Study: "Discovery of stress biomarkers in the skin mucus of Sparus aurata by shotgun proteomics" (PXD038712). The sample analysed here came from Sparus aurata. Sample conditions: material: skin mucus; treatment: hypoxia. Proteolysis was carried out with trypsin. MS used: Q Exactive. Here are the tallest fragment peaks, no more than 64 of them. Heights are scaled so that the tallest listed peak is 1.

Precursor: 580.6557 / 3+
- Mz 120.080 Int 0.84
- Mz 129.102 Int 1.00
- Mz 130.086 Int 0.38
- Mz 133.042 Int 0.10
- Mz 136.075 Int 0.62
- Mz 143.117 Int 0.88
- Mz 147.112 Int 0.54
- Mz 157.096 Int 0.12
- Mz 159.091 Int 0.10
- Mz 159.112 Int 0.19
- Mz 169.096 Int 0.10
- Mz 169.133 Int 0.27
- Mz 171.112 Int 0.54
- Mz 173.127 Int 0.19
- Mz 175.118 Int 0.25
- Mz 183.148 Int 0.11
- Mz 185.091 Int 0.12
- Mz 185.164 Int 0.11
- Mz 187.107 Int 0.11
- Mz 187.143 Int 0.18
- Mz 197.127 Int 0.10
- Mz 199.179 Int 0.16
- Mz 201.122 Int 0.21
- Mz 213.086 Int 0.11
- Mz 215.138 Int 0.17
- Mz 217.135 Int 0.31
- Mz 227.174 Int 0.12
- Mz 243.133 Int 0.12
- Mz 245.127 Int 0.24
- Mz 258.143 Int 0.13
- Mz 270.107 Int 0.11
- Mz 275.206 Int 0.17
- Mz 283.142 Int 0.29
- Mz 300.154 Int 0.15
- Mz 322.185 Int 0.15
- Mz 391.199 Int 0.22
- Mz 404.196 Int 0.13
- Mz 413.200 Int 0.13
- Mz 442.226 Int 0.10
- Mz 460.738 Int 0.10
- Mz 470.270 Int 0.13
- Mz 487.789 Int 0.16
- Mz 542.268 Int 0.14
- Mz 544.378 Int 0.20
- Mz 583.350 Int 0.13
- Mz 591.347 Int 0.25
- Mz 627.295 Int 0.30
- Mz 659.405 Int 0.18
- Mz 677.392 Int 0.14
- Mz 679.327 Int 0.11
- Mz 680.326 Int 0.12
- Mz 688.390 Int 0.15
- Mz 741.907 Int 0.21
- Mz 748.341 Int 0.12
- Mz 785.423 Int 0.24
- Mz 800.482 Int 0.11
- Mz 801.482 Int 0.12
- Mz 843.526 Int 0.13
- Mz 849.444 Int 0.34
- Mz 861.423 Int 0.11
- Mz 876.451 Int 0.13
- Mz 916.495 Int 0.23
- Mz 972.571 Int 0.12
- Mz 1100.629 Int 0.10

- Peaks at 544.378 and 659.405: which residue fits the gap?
  The difference is 115.027, which corresponds to aspartate (D), residue mass 115.027.

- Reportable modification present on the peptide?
  No, there is none to report.

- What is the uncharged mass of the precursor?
  1738.945 Da, which is the difference m/z − 1.00728 multiplied by 3.

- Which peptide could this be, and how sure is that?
  #1 AVSPDGLQEAIDGLVKK (99%)

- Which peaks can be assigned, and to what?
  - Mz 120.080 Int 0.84 n/a
- Mz 129.102 Int 1.00 y1-H2O
- Mz 130.086 Int 0.38 y1-NH3
- Mz 133.042 Int 0.10 n/a
- Mz 136.075 Int 0.62 n/a
- Mz 143.117 Int 0.88 a2
- Mz 147.112 Int 0.54 y1
- Mz 157.096 Int 0.12 n/a
- Mz 159.091 Int 0.10 n/a
- Mz 159.112 Int 0.19 n/a
- Mz 169.096 Int 0.10 n/a
- Mz 169.133 Int 0.27 n/a
- Mz 171.112 Int 0.54 b2
- Mz 173.127 Int 0.19 n/a
- Mz 175.118 Int 0.25 n/a
- Mz 183.148 Int 0.11 n/a
- Mz 185.091 Int 0.12 n/a
- Mz 185.164 Int 0.11 n/a
- Mz 187.107 Int 0.11 n/a
- Mz 187.143 Int 0.18 n/a
- Mz 197.127 Int 0.10 n/a
- Mz 199.179 Int 0.16 n/a
- Mz 201.122 Int 0.21 n/a
- Mz 213.086 Int 0.11 n/a
- Mz 215.138 Int 0.17 n/a
- Mz 217.135 Int 0.31 n/a
- Mz 227.174 Int 0.12 n/a
- Mz 243.133 Int 0.12 n/a
- Mz 245.127 Int 0.24 n/a
- Mz 258.143 Int 0.13 b3
- Mz 270.107 Int 0.11 internal PDG
- Mz 275.206 Int 0.17 y2
- Mz 283.142 Int 0.29 n/a
- Mz 300.154 Int 0.15 internal AID
- Mz 322.185 Int 0.15 n/a
- Mz 391.199 Int 0.22 n/a
- Mz 404.196 Int 0.13 n/a
- Mz 413.200 Int 0.13 n/a
- Mz 442.226 Int 0.10 internal LQEA
- Mz 460.738 Int 0.10 n/a
- Mz 470.270 Int 0.13 n/a
- Mz 487.789 Int 0.16 n/a
- Mz 542.268 Int 0.14 n/a
- Mz 544.378 Int 0.20 y5
- Mz 583.350 Int 0.13 n/a
- Mz 591.347 Int 0.25 n/a
- Mz 627.295 Int 0.30 n/a
- Mz 659.405 Int 0.18 y6
- Mz 677.392 Int 0.14 n/a
- Mz 679.327 Int 0.11 n/a
- Mz 680.326 Int 0.12 n/a
- Mz 688.390 Int 0.15 n/a
- Mz 741.907 Int 0.21 y14(2+)
- Mz 748.341 Int 0.12 n/a
- Mz 785.423 Int 0.24 y15(2+)
- Mz 800.482 Int 0.11 n/a
- Mz 801.482 Int 0.12 n/a
- Mz 843.526 Int 0.13 y8
- Mz 849.444 Int 0.34 n/a
- Mz 861.423 Int 0.11 n/a
- Mz 876.451 Int 0.13 n/a
- Mz 916.495 Int 0.23 n/a
- Mz 972.571 Int 0.12 y9
- Mz 1100.629 Int 0.10 y10

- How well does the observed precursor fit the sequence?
  Expected m/z 580.6561; deviation -0.7 ppm.

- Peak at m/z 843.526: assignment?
  m/z 843.526: y8, the last 8 residues (AIDGLVKK), charge 1+.

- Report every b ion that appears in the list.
  b2 and b3.

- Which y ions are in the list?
  y1, y2, y5, y6, y8, y9, y10, y14 and y15.